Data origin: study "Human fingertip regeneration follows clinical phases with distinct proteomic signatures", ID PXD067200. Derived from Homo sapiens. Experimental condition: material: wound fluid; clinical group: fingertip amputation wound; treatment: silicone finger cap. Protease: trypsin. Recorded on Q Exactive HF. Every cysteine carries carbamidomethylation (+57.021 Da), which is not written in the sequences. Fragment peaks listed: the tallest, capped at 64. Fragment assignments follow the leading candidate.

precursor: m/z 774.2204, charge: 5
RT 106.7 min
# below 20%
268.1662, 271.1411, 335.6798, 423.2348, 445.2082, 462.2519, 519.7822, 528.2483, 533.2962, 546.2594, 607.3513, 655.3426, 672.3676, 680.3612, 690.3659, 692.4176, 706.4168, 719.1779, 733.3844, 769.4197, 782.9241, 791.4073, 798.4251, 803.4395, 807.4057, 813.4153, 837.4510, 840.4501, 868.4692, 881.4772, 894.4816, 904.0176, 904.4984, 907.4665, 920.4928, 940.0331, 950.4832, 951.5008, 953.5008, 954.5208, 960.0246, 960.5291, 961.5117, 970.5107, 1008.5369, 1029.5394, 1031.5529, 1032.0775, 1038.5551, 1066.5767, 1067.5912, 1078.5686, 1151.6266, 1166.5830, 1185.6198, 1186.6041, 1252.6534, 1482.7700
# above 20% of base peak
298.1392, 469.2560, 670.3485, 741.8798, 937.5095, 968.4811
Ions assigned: 268.1662 internal PAV; 298.1392 internal PAE; 335.6798 y6 2+; 445.2082 internal PAEF; 462.2519 y4; 469.2560 y9 2+; 519.7822 y10 2+; 533.2962 y5; 546.2594 internal PAEFT; 670.3485 y6; 741.8798 y14 2+; 769.4197 y7; 798.4251 y15 2+; 840.4501 y8; 881.4772 b15-NH3 2+; 904.4984 y25 3+; 920.4928 y9-NH3; 937.5095 y9; 1038.5551 y10; 1066.5767 b29 3+; 1185.6198 y11; 1482.7700 y14
Rank 1: [+43.0058]-VDPVNFKLLSHCLLVTLAAHLPAEFTPAVHASLDK
Confidence: 25%
Next best: VDPVNFK[+43.0058]LLSHCLLVTLAAHLPAEFTPAVHASLDK (confidence 10%); another sequence or form (confidence 65%)
Observed mass: 3866.066 Da